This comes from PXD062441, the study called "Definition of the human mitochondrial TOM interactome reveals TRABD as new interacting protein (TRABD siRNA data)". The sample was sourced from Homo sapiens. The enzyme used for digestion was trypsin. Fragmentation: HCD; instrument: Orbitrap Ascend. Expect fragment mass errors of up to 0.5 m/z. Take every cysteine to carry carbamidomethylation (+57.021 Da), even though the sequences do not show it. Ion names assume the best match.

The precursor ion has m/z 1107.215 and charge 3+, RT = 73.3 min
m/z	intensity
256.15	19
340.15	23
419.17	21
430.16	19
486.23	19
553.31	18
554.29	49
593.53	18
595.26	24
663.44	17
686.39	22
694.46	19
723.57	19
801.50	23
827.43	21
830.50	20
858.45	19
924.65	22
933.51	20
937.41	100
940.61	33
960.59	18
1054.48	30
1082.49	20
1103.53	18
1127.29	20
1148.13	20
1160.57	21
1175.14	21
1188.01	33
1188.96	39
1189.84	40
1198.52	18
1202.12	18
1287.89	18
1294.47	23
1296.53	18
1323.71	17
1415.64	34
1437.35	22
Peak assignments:
256.15	y2+
554.29	y5+
827.43	y7+
940.61	y8+
1198.52	y21++
924.65	b9+
694.46	b7-H2O+
1296.53	b13+ or y23-NH3++
Top candidate: SLTPVTLVLAEDGTIVDDDDYFLCLPSNTK(+8.01)
Chance of being right: 0.60